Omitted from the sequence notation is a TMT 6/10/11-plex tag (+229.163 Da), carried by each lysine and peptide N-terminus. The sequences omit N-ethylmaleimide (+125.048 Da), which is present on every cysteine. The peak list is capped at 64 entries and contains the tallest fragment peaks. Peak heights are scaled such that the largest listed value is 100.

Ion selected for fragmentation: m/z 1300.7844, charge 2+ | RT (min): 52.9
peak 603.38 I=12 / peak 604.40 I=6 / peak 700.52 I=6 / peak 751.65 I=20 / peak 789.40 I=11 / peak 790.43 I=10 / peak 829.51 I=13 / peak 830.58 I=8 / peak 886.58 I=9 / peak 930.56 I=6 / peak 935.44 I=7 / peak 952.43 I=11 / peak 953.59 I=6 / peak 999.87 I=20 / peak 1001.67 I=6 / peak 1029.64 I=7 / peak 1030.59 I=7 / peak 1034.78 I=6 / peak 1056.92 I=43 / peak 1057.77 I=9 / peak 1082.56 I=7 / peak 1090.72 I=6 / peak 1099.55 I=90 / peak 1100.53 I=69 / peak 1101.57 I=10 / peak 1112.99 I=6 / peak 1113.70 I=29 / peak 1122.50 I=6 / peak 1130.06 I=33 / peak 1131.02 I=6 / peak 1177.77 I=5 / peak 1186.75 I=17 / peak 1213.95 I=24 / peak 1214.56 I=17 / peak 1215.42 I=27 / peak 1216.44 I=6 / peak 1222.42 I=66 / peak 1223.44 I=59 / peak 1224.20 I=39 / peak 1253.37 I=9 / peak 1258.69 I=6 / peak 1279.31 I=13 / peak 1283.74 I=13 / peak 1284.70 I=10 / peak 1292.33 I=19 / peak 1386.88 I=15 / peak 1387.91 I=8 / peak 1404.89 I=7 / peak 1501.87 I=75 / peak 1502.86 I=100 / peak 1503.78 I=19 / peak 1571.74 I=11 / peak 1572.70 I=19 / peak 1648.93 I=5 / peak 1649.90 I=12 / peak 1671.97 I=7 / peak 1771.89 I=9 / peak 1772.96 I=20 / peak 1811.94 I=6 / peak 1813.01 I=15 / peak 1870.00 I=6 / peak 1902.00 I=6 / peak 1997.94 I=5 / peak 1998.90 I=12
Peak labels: 603.38 -> y3 +NIK | 789.40 -> y5 +GE | 952.43 -> y6 +Y | 1099.55 -> y7 +F | 1214.56 -> y8 +D | 1571.74 -> y9 +K | 1771.89 -> y11 +TV | 886.58 -> y11 2+ | 1130.06 -> y13 2+ +KE | 700.52 -> b2 +IK | 829.51 -> b3 +E | 930.56 -> b4 +T | 1029.64 -> b5 +V | 1386.88 -> b6 +K | 1501.87 -> b7 +D | 751.65 -> b7 2+ | 1648.93 -> b8 +F | 1811.94 -> b9 +Y | 1056.92 -> b12 2+ +GEN | 935.44 -> y6-NH3 | 1082.56 -> y7-NH3 | 1001.67 -> a5 | 604.40 -> y3 isotope | 830.58 -> b3 isotope | 953.59 -> y6 isotope | 1100.53 -> y7 isotope | 1387.91 -> b6 isotope
Likeliest peptide: IKETVKDFYGENIK, 99%
Molecular formula: C109[13C]16H202N22[15N]4O32
Monoisotopic mass: 2599.5397 Da
Error: +5.6 ppm
Backbone bonds with an ion: 11 of 13
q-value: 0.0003
Measured neutral mass: 2599.554 Da
Stretches of unproven order: G10-E11, I13-K14

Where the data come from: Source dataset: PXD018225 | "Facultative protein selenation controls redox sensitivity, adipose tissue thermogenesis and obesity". Material from Mus musculus was analysed. Digest: trypsin. Fragmentation was carried out by CID, with LTQ Orbitrap Velos as the instrument. Fragments were measured at unit resolution, so match them within 0.5 m/z.